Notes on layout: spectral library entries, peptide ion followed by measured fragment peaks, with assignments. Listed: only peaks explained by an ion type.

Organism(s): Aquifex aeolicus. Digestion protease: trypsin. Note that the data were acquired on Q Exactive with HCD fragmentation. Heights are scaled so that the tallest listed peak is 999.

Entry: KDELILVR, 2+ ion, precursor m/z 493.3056
158.092 46 y1-NH3
175.119 424 y1
226.118 189 b2-H2O
227.102 67 b2-NH3
244.129 91 b2
274.188 67 y2
356.143 41 b3-NH3
358.161 62 internal-DEL
387.271 156 y3
484.301 47 precursor-H2O 2+
484.796 188 precursor-NH3 2+
500.355 273 y4
613.439 261 y5
742.482 484 y6
857.511 999 y7
Match probability: 99%

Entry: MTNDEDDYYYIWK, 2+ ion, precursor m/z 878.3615
159.091 232 imm W
205.100 627 a2
233.095 348 b2
333.192 999 y2
446.275 443 y3
609.341 514 y4
935.452 355 y6
1050.489 268 y7
1165.529 580 y8
1294.561 298 y9
1409.582 244 y10
1523.638 260 y11
Match probability: 99%

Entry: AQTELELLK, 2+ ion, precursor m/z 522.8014
183.076 349 b2-NH3
200.103 648 b2
260.196 241 y2
373.282 205 y3
478.275 128 y8-H2O 2+
502.328 139 y4
615.408 129 y5
744.457 335 y6
845.497 999 y7
956.529 184 y8-NH3
Match probability: 99%

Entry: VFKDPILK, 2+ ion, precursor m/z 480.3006
183.149 140 internal-PI-CO
211.144 160 internal-PI
219.149 733 a2
242.187 126 y2-H2O
247.144 178 b2
260.196 550 y2
326.170 85 internal-DPI
391.199 103 internal-FKD
430.767 426 y7 2+
454.268 119 internal-KDPI
470.333 999 y4
490.269 353 b4
567.354 233 y5-H2O
585.359 357 y5
700.402 104 b6
713.455 805 y6
860.522 460 y7
Match probability: 99%

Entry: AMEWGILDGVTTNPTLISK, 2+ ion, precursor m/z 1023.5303
159.092 240 imm W
175.090 194 a2
203.085 296 b2
216.134 56 y2-H2O
234.145 360 y2
244.109 164 internal-WG
261.090 62 internal-ME
298.118 61 internal-EW-H2O
316.128 73 internal-EW
332.127 386 b3
347.229 247 y3
357.191 137 internal-WGI
373.149 115 internal-EWG
425.279 66 internal-PTLI
460.312 81 y4
486.234 74 internal-EWGI
490.211 78 a4
504.189 58 internal-MEWG
518.207 113 b4
547.231 76 a5
575.228 439 b5
658.414 679 y6
660.317 221 a6
688.312 346 b6
772.458 217 y7
801.394 92 b7
873.505 212 y8
974.554 641 y9
1072.518 58 b10
1073.630 134 y10
1130.642 607 y11
1245.668 805 y12
1340.732 74 y13-H2O
1358.753 999 y13
1471.836 126 y14
1528.860 396 y15
Match probability: 99%